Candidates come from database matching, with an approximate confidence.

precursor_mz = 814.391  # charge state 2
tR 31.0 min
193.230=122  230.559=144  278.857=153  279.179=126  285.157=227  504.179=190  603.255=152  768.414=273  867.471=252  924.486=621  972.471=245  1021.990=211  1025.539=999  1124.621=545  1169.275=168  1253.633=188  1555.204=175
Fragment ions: 768.414 = y(6); 867.471 = y(7); 924.486 = y(8); 1025.539 = y(9); 1124.621 = y(10); 1253.633 = y(11); 504.179 = b(5); 603.255 = b(6)
Match: GMDAEVTGVDIDLHR
Estimated confidence: 90%
Elemental formula: C67H110N20O25S; Matched intensity: 67%; Bond coverage: 6 of 14; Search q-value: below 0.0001; From protein: Alanine dehydrogenase 1 (ald, A0A0D8FYF4); Species: Ferrimicrobium acidiphilum

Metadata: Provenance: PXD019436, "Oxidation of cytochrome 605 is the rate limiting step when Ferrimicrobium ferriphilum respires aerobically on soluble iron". Organism: Ferrimicrobium acidiphilum DSM 19497. Recorded for this sample: strain: DSM 19497; material: cells. Protein cleavage by trypsin. Acquisition: HCD on Orbitrap Fusion.